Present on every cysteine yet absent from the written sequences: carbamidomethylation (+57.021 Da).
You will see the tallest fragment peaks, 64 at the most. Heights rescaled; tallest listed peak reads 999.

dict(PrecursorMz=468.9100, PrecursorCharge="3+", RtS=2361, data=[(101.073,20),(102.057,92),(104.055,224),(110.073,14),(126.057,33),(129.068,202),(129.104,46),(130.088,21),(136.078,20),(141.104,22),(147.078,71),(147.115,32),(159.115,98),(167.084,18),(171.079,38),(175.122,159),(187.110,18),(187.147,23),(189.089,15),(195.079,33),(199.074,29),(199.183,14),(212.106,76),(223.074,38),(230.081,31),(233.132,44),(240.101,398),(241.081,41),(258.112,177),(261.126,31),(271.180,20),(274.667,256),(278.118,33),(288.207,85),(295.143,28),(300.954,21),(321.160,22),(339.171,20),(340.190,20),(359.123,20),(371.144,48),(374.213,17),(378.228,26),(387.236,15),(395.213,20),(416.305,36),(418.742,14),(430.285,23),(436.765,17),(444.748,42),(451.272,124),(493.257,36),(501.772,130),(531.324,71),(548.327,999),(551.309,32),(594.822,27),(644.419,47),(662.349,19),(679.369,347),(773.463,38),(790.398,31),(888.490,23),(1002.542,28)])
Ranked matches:
1. ESSVNDEIDKLR (prob. 99%)
Calculated monoisotopic mass: 1403.6892 Da | Error: +13.5 ppm | Matched intensity: 18% | Backbone bonds with an ion: 9 of 11 | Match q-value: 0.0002 | Neutral mass: 1403.708 Da
Fragment ions: a1 at 102.057; y1 at 175.122; a2 at 189.089; b2-H2O at 199.074; y2-NH3 at 271.180; y2 at 288.207; y6-H2O++ at 378.228; y6++ at 387.236; y3 at 416.305; y7++ at 444.748; y8-NH3++ at 493.257; y8++ at 501.772; y9++ at 551.309; y10++ at 594.822; y5 at 644.419; y6 at 773.463; y7 at 888.490; y8 at 1002.542

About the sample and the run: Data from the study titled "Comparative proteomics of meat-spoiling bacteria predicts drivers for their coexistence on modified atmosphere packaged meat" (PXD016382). Sample conditions: material: bacterial cells; medium: meat simulation medium; time: exponential growth phase. Proteins were digested with trypsin. Mass spectrometer Q Exactive HF-X, fragmentation HCD.